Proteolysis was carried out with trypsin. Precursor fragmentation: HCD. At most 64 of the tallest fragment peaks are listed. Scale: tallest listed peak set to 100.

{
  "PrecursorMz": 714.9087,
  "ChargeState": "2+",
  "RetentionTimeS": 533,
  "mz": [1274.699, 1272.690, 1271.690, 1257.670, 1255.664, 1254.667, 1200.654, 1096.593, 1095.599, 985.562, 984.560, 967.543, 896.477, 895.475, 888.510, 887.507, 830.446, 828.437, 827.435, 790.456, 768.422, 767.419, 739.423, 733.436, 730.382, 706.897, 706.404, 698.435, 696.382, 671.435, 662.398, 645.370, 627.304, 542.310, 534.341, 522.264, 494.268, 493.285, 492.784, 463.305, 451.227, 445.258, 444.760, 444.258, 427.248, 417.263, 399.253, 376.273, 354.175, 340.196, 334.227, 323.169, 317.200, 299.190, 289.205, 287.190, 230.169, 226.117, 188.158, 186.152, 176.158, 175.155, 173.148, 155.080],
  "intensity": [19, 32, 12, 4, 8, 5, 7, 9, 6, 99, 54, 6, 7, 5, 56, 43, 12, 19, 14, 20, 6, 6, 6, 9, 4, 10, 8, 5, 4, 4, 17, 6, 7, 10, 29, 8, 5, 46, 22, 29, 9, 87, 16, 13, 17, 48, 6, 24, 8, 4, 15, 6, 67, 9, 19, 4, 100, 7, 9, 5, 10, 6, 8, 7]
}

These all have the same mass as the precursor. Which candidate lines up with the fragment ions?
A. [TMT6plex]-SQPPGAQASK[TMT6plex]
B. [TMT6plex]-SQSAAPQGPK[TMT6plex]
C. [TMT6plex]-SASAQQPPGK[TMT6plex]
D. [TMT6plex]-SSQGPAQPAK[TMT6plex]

[TMT6plex]-SQPPGAQASK[TMT6plex], listed as A. Matched ions (b and y): 16 for A, 5 for B, 2 for C and 2 for D.

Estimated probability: 99%
Labelled peaks:
155.08 → int PG
226.12 → int QP
230.17 → cleaved tag
289.21 → a(1)
317.20 → b(1)
323.17 → int QPP
354.18 → int PGAQ
376.27 → y(1)
417.26 → a(2)
427.25 → b(2)-H2O
444.26 → y(7)²⁺
445.26 → b(2)
451.23 → int PPGAQ
463.31 → y(2)
492.78 → y(8)²⁺
522.26 → int PPGAQA
534.34 → y(3)
542.31 → b(3)
645.37 → y(4)-NH3
662.40 → y(4)
696.38 → b(5)
733.44 → y(5)
739.42 → a(6)
767.42 → b(6)
790.46 → y(6)
887.51 → y(7)
895.48 → b(7)
967.54 → y(8)-NH3
984.56 → y(8)
1095.60 → y(9)-NH3
1096.59 → y(9)-NH3 13C